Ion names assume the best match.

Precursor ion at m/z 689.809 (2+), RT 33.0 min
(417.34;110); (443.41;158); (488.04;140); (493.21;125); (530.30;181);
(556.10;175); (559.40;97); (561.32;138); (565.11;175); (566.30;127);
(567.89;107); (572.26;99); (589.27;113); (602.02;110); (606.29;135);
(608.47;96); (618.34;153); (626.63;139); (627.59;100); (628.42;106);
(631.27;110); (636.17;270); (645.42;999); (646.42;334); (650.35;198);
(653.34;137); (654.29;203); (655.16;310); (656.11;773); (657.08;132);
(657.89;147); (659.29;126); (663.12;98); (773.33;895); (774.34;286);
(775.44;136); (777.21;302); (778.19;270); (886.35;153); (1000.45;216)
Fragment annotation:
y(5) 773.33
y(5) isotope 774.34
y(7) 1000.45
y(4) 530.30
y(6) 886.35
b(5) 606.29
b(4) 493.21
b(5)-NH3 589.27
y(3) 417.34
y(9) 2+ 608.47
Potential peptides:
* YSQNIY[Phospho]IQNR, 99%
Mods: phosphorylation on Y6
Molecular formula: C57H88N17O21P
Theoretical neutral mass: 1377.6078 Da
Share of listed intensity explained: 27%
Precursor neutral mass: 1377.603 Da
Order not shown by the fragments: S2-Q3, Q8-R10

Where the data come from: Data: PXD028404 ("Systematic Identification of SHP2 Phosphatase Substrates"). Organism: Homo sapiens. Sample conditions: strain: HEK293 SHP2 knockout; material: cells; genotype: SHP2 C459S/D425A substrate-trapping mutant. enzyme=trypsin. Fragment spectra were generated by CID and measured on LTQ Orbitrap Velos. Fragment tolerance: 0.5 m/z.